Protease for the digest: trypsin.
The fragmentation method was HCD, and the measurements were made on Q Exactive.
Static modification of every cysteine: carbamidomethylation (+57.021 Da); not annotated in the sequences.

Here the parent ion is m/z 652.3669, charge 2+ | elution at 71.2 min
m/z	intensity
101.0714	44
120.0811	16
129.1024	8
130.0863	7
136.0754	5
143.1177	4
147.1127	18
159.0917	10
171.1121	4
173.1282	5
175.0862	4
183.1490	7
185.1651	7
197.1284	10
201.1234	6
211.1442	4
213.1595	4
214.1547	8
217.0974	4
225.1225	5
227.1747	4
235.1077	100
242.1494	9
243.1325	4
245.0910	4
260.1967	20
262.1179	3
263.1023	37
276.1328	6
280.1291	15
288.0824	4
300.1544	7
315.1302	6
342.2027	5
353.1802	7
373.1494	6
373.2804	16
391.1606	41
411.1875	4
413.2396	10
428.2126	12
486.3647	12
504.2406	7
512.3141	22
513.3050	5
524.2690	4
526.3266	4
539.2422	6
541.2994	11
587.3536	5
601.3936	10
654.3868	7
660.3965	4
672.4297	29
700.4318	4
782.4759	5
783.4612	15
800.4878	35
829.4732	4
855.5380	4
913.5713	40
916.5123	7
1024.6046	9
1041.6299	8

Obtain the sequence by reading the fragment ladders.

The precursor appears at m/z 652.3669 with charge 2+; its neutral mass is 1302.719 Da.

y series, read from the C-terminus, starting from water plus a proton (19.018):
y1 147.1127: +128.0949 = K
y2 260.1967: +113.0840 = L/I
y3 373.2804: +113.0837 = L/I
y4 486.3647: +113.0843 = L/I
y5 601.3936: +115.0289 = D
y6 672.4297: +71.0361 = A
y7 800.4878: +128.0581 = Q
y8 913.5713: +113.0835 = L/I
y9 1041.6299: +128.0586 = Q
Remainder from the last y ion to MH+: 262.10 = a gap that may be D + F, or M + M (this step gives no order)

b ladder, read from the N-terminal end, beginning with a proton (1.007):
b2 263.1023: +262.0950 = a gap that may be D + F, or M + M (this step gives no order)
b3 391.1606: +128.0583 = Q
b4 504.2406: +113.0800 = L/I

Partial sequence: (262.0950 Da)QLQADLLLK. Each L may be isoleucine.

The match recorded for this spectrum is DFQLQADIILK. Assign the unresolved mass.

DF accounts for the 262.0950 gap (calc. 262.095).
Its calculated mass is 1302.718 Da, and the precursor gives 1302.719.

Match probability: 99%
Ions assigned:
mz,ion
235.1077,a2+
101.0714,immonium Q
391.1606,b3+
913.5713,y8+
263.1023,b2+
800.4878,y7+
672.4297,y6+
512.3141,y9-H2O++
260.1967,y2+
147.1127,y1+
120.0811,immonium F
373.2804,y3+
783.4612,y7-NH3+
486.3647,y4+
428.2126,int(LQAD)
601.3936,y5+
413.2396,int(ADII)
1024.6046,y9-NH3+
242.1494,int(QL)
129.1024,y1-H2O+
214.1547,int(QL-CO)
1041.6299,y9+
300.1544,int(ADI)
504.2406,b4+
130.0863,y1-NH3+
373.1494,b3-H2O+
276.1328,int(FQ)
315.1302,int(QAD)
782.4759,y7-H2O+
342.2027,int(DII)
227.1747,int(II)
245.0910,b2-H2O+